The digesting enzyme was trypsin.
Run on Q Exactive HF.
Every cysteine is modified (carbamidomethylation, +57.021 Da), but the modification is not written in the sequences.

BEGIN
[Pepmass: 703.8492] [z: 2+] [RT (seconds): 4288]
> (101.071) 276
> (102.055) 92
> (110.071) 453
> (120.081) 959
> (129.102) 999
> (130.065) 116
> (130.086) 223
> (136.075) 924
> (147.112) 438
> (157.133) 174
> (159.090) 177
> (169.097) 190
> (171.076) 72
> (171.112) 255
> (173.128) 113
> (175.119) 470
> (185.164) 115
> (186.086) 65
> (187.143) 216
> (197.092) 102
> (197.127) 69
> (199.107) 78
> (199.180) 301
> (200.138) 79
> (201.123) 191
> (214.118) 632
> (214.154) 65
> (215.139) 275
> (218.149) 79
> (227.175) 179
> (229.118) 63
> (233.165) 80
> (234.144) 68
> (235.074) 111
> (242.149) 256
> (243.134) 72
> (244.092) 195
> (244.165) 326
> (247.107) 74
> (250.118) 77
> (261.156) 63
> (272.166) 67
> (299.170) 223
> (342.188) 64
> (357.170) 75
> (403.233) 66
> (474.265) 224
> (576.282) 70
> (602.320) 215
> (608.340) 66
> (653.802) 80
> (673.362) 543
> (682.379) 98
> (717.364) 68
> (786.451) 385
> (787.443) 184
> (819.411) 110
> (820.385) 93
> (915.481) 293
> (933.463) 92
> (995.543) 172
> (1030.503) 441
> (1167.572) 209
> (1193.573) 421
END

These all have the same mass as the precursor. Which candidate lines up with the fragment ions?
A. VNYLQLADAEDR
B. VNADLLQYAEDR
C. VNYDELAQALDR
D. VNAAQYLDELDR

C, that is, VNYDELAQALDR.

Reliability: 0.99
Assignments: 175.12 y1; 403.23 y3; 474.27 y4; 602.32 y5; 673.36 y6; 786.45 y7; 915.48 y8; 1030.50 y9; 1193.57 y10; 214.12 b2; 197.09 b2-NH3; 101.07 immonium Q; 102.06 immonium E; 136.08 immonium Y